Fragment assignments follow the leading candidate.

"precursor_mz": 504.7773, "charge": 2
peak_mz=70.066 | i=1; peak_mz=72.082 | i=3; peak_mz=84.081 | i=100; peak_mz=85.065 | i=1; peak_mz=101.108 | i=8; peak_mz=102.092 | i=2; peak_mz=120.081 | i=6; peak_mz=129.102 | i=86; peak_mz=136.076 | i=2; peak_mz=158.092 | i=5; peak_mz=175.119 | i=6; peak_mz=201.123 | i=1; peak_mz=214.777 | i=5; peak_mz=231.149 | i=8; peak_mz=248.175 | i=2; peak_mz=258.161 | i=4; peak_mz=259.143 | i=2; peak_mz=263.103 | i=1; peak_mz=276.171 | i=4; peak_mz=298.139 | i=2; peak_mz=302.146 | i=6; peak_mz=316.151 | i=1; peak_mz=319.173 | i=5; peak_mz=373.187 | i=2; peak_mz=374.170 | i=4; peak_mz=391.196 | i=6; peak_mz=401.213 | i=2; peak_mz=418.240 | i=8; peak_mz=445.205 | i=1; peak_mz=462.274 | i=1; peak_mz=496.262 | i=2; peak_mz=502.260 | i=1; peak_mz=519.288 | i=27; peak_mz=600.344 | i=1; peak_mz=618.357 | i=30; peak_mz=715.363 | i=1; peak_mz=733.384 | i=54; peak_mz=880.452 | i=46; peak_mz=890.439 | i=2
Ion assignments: y_1 175.119, y_3 319.173, y_4 418.240, y_5 519.288, y_6 618.357, y_7 733.384, y_8 880.452, b_2 276.171, b_3 391.196, y_1-NH3 158.092, y_3-NH3 302.146, y_4-NH3 401.213, y_5-NH3 502.260, y_6-H2O 600.344, b_2-H2O 258.161, b_2-NH3 259.143, b_3-H2O 373.187, b_3-NH3 374.170, a_1 101.108, a_2 248.175, p-NH3++ 496.262, int VT 201.123, int FD 263.103, int DVT-H2O 298.139, int DVT 316.151, Imm-V 72.082, Imm-K-NH3 84.081, Imm-F 120.081
Top hit: KFDVTVSGR
Assignment confidence: very high
Formula: C44H73N13O14 | Precursor mass error: +0.1 ppm | Bonds covered: 7 of 8 | Neutral mass: 1007.540 Da

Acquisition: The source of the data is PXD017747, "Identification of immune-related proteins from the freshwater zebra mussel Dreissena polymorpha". Source organism: Dreissena polymorpha. Enzymatic digestion was performed using trypsin. Mass spectrometer used: Q Exactive HF.